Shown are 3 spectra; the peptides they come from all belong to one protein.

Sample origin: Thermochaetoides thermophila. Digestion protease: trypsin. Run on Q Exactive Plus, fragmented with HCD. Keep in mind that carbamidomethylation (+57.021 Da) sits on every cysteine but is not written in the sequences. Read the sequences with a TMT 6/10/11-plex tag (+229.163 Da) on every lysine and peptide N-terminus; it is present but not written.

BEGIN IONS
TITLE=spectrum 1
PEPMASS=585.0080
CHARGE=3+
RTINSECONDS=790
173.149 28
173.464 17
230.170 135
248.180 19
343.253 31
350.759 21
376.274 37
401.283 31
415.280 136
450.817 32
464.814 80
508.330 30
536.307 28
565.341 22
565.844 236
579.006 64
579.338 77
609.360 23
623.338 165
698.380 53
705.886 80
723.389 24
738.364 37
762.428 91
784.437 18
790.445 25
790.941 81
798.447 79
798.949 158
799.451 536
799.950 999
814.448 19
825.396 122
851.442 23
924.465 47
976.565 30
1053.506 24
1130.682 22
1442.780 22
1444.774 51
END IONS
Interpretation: IKEVSDSCK
Confidence: confident
Could also be: none found
Ions assigned: 230.17 (cleaved tag), 343.25 (b1), 350.76 (b2^2), 376.27 (y1), 415.28 (b3^2), 464.81 (b4^2), 508.33 (b5^2), 536.31 (y2), 565.84 (b6^2), 579.01 (prec-H2O^3), 579.34 (prec-NH3^3), 609.36 (b7^2), 623.34 (y3), 705.89 (y8^2), 738.36 (y4), 825.40 (y5), 924.47 (y6), 1053.51 (y7), 1130.68 (b6)

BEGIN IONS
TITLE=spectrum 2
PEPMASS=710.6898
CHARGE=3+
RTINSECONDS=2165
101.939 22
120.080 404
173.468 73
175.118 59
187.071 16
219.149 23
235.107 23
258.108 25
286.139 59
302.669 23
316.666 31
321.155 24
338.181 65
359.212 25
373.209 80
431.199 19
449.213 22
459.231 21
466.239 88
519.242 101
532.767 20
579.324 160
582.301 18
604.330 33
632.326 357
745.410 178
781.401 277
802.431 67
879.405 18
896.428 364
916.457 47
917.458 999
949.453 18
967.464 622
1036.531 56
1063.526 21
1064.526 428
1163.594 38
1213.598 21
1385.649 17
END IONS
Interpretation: ECLLGDFVADAMLQYR
Confidence: confident
Could also be: none found
Ions assigned: 120.08 (imm. F), 175.12 (y1), 187.07 (AD internal), 258.11 (ADA internal), 286.14 (LGD internal), 321.16 (y2-NH3), 338.18 (y2), 359.21 (b1), 449.21 (y3-NH3), 466.24 (y3), 519.24 (b2), 579.32 (y4), 604.33 (a3), 632.33 (b3), 745.41 (b4), 781.40 (y6), 802.43 (b5), 879.41 (y7-NH3), 896.43 (y7), 917.46 (b6), 949.45 (y8-H2O), 967.46 (y8), 1036.53 (a7), 1064.53 (b7), 1163.59 (b8), 1213.60 (y10), 1385.65 (y12)

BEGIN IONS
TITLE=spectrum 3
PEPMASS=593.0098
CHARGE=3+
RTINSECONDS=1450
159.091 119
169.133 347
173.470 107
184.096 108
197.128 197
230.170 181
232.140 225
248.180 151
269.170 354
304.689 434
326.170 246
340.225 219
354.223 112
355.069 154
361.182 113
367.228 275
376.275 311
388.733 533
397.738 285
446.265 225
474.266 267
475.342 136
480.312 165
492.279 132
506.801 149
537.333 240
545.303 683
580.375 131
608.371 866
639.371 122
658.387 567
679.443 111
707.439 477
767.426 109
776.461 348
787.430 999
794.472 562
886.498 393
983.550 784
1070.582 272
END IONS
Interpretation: HIGAVSPVEIALEGR
Confidence: confident
Could also be: none found
Ions assigned: 169.13 (PV-CO internal), 197.13 (PV internal), 230.17 (cleaved tag), 232.14 (y2), 269.17 (b3^2), 304.69 (b4^2), 326.17 (PVE internal), 354.22 (b5^2), 361.18 (y3), 367.23 (b1), 388.73 (b6-H2O^2), 397.74 (b6^2), 446.27 (b7^2), 474.27 (y4), 480.31 (b2), 492.28 (y9^2), 537.33 (b3), 545.30 (y5), 580.38 (a4), 608.37 (b4), 658.39 (y6), 679.44 (a5), 707.44 (b5), 776.46 (b6-H2O), 787.43 (y7), 794.47 (b6), 886.50 (y8), 983.55 (y9), 1070.58 (y10)

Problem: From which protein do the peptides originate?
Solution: 5'-nucleotidase-like protein (CTHT_0072030, G0SFT2, Chaetomium thermophilum).

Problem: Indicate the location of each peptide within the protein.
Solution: ECLLGDFVADAMLQYR (362-377), HIGAVSPVEIALEGR (533-547), IKEVSDSCK (548-556).

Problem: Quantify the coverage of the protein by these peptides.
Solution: Out of 569 residues, 40; that is 7%.